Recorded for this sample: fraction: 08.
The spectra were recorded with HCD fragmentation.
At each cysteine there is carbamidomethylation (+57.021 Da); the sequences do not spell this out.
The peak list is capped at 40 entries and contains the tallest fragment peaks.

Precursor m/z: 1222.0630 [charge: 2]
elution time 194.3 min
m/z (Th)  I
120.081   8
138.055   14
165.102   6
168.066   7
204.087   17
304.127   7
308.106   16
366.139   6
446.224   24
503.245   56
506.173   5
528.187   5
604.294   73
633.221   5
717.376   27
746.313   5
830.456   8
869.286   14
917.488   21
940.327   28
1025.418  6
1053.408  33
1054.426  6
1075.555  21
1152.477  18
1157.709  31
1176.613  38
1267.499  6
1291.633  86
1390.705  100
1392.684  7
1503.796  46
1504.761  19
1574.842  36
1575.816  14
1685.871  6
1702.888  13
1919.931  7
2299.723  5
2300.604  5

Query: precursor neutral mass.
Neutral mass = 2 × (m/z − 1.00728) = 2442.111 Da.

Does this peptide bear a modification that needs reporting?
No modifications to list.

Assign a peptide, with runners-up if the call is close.
  FCSEGCQAIVDTGTSLITGPSDK 99%

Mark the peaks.
| m/z | ion |
|---|---|
| 446.224 | y4 |
| 503.245 | y5 |
| 604.294 | y6 |
| 717.376 | y7 |
| 830.456 | y8 |
| 917.488 | y9 |
| 1075.555 | y11 |
| 1176.613 | y12 |
| 1291.633 | y13 |
| 1390.705 | y14 |
| 1503.796 | y15 |
| 1574.842 | y16 |
| 1702.888 | y17 |
| 1919.931 | y19 |
| 308.106 | b2 |
| 869.286 | b7 |
| 940.327 | b8 |
| 1053.408 | b9 |
| 1152.477 | b10 |
| 1267.499 | b11 |
| 1685.871 | y17-17 |
| 506.173 | b4-18 |
| 1025.418 | a9 |
| 120.081 | imm(F) |

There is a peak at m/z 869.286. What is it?
You are looking at b7 at m/z 869.286, which corresponds to the first 7 residues (FCSEGCQ), charge 1+.

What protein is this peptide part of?
Cathepsin E (CTSE, P14091), residues 271 to 293.

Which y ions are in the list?
y4, y5, y6, y7, y8, y9, y11, y12, y13, y14, y15, y16, y17 and y19.